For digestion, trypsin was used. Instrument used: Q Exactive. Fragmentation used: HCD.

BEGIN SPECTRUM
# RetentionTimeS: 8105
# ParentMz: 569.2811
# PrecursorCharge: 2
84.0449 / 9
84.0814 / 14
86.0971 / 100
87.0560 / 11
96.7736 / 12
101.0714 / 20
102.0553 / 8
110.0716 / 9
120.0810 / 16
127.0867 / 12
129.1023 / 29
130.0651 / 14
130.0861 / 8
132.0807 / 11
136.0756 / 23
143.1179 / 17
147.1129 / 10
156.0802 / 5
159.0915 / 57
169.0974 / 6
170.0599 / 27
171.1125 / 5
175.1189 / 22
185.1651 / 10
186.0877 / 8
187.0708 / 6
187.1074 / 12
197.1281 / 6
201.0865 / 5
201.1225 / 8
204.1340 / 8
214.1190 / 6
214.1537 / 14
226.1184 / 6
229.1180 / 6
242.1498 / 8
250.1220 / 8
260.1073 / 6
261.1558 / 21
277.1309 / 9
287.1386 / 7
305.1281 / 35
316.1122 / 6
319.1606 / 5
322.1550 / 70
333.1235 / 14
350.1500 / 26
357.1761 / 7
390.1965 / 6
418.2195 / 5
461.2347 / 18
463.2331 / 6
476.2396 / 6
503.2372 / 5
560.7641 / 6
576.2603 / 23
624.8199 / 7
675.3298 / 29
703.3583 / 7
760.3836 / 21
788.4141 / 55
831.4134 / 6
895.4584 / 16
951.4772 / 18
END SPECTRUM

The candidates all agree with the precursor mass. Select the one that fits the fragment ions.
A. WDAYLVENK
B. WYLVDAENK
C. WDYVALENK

WYLVDAENK, labeled B. Totals of matched b and y ions: 5 for A, 11 for B and 5 for C.

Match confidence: confident, 99%
Assigned peaks: 84.0449: Imm-E-H2O | 84.0814: Imm-K-NH3 | 86.0971: Imm-L/I | 87.0560: Imm-N | 102.0553: Imm-E | 129.1023: y1-H2O | 130.0861: y1-NH3 | 136.0756: Imm-Y | 147.1129: y1 | 159.0915: Imm-W | 187.0708: internal DA | 201.0865: internal AE | 261.1558: y2 | 316.1122: internal DAE | 322.1550: a2 | 350.1500: b2 | 390.1965: y3 | 461.2347: y4 | 463.2331: b3 | 476.2396: y8++ | 560.7641: p-NH3++ | 576.2603: y5 | 675.3298: y6 | 788.4141: y7 | 951.4772: y8